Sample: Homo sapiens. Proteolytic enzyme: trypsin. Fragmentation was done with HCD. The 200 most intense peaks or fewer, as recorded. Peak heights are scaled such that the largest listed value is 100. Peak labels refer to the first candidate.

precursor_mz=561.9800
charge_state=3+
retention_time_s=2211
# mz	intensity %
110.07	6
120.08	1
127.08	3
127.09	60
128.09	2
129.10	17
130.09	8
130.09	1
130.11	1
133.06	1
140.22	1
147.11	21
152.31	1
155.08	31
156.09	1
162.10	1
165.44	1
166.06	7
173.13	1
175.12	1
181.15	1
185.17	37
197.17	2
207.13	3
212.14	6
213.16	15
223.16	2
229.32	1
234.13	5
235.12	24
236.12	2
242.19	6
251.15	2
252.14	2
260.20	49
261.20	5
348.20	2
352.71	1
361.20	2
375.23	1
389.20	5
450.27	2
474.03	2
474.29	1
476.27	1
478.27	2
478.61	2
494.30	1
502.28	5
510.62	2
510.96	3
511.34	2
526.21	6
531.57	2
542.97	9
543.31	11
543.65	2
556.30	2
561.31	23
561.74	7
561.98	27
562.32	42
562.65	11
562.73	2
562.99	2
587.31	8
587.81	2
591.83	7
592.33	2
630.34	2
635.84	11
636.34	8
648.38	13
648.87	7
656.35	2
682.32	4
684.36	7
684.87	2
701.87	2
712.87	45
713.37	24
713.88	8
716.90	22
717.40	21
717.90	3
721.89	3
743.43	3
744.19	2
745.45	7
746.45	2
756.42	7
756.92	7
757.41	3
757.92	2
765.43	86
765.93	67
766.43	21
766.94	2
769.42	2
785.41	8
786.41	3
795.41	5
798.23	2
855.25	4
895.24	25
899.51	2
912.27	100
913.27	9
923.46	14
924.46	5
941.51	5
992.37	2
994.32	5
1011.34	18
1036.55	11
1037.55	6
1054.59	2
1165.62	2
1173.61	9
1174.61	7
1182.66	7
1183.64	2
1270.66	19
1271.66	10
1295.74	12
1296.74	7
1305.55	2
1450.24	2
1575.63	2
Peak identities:
  147.11 y1 +K
  260.20 y2 +L
  375.23 y3 +D
  785.41 y7
  941.51 y8 +R
  1054.59 y9 +I
  1182.66 y10 +Q
  591.83 y10++
  1295.74 y11 +L
  648.38 y11++
  716.90 y12++ +H
  478.27 y12+++
  765.43 y13++ +P
  510.62 y13+++
  542.97 y14+++ +P
  155.08 b2 +GP
  252.14 b3 +P
  389.20 b4 +H
  502.28 b5 +L
  630.34 b6 +Q
  743.43 b7 +I
  450.27 b8++ +R
  712.87 b13++
  769.42 b14++ +L
  129.10 y1-H2O
  130.09 y1-NH3
  242.19 y2-H2O
  1165.62 y10-NH3
  756.42 y13-H2O++
  756.92 y13-NH3++
  234.13 b3-H2O
  127.09 a2
  361.20 a4
  474.29 a5
  556.30 precursor-NH3+++
  561.98 precursor+++
  207.13 internal PH-CO
  223.16 internal HL-CO
  235.12 internal PH
  251.15 internal HL
  348.20 internal PHL
  511.34 internal LQIR
  526.21 internal PPSQ(+0.98)D
  745.45 internal PHLQIR
  110.07 imm H
  128.09 a2 13C
  130.11 y1-H2O 13C
  156.09 b2 13C
  236.12 internal PH 13C
  261.20 y2 13C
  478.61 y12+++ 13C
  510.96 y13+++ 13C
  543.31 y14+++ 13C
  562.32 precursor+++ 13C
  562.65 precursor+++ 13C2
  592.33 y10++ 13C
  713.37 b13++ 13C
  713.88 b13++ 13C2
  717.40 y12++ 13C
  717.90 y12++ 13C2
  746.45 internal PHLQIR 13C
  765.93 y13++ 13C
  766.43 y13++ 13C2
  786.41 y7 13C
  1296.74 y11 13C
Peptide call: GPPHLQIRPPSQ(+0.98)DLK, probability 99%
Mods: deamidation on Q12
Calculated mass: 1682.9104 Da
Bonds covered: 11 of 14
Organism: Homo sapiens
Precursor neutral mass: 1682.918 Da
Order taken from the database: P9-Q12